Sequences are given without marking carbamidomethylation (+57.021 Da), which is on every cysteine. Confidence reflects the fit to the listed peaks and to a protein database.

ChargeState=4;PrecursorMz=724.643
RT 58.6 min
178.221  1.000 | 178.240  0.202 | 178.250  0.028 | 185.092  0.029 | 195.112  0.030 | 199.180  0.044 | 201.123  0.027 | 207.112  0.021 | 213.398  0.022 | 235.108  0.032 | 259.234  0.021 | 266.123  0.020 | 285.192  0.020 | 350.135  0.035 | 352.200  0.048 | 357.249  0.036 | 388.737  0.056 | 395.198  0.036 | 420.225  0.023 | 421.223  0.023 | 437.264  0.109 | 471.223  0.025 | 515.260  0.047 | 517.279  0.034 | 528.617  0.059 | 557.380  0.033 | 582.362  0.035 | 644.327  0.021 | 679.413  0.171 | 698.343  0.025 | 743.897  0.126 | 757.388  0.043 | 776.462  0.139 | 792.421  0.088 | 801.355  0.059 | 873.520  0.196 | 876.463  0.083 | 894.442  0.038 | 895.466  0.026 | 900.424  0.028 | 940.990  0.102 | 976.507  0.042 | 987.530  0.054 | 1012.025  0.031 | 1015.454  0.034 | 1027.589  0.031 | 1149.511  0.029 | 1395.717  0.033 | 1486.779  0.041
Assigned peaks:
195.112  int PP
352.200  b3
357.249  y3
388.737  y7^2
420.225  int PPPQ
437.264  y8^2
515.260  b4
517.279  int PPPPQ
528.617  b13^3
582.362  y5
679.413  y6
743.897  b12^2
757.388  b6
776.462  y7
792.421  b13^2
873.520  y8
876.463  b15^2
894.442  b7
940.990  b16^2
976.507  b17^2
1012.025  b18^2
1486.779  b12
Likeliest peptide: LTHYIEHPRPIEPPAEAAPPPPQPLK (99%)
Modifications: none
Molecular formula: C135H207N35O36
Calculated monoisotopic mass: 2894.5443 Da
Bonds covered: 14 of 25
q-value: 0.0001
Measured neutral mass: 2894.543 Da
Order not fixed by the main ion series: L1-H3, I5-E6, P8-E12, P14-A15, P22-Q23, P24-K26

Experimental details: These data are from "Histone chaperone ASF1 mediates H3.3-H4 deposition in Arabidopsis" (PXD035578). Sample origin: Arabidopsis thaliana. Proteins were subjected to digestion with trypsin. Peptide fragmentation: HCD.